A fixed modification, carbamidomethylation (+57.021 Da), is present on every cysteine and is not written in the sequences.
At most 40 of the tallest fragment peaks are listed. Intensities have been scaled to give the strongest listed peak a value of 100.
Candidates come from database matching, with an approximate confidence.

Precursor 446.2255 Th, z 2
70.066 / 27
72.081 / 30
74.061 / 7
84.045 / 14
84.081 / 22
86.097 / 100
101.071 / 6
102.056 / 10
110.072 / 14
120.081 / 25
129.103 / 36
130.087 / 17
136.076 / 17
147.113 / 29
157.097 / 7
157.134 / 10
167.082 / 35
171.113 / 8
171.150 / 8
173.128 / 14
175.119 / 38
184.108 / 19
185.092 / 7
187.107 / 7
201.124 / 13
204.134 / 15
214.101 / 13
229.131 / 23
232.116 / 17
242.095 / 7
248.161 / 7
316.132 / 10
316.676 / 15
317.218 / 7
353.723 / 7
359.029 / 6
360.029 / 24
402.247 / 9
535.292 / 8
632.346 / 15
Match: QMPSMIGK, probability 99%
Chemical formula: C37H66N10O11S2
Monoisotopic mass: 890.4354 Da
Backbone bonds with an ion: 5 of 7
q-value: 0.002
Precursor neutral mass: 890.436 Da
Interpreted peaks:
70.066 P immonium
84.045 Q-NH3 immonium
84.081 K-NH3 immonium
86.097 L/I immonium
101.071 a1
129.103 y1-H2O
130.087 y1-NH3
147.113 y1
187.107 y2-NH3
204.134 y2
242.095 b2-H2O
316.132 int MPS
316.676 y6++
317.218 y3
535.292 y5
632.346 y6

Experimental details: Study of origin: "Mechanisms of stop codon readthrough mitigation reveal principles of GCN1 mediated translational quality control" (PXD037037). Species in the dataset: Caenorhabditis elegans and Homo sapiens. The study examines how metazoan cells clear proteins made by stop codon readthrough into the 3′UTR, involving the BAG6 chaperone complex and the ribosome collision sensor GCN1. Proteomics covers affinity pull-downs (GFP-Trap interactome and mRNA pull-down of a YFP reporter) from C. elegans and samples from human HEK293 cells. Digestion was done with trypsin. The fragmentation method was HCD, and the measurements were made on Q Exactive HF.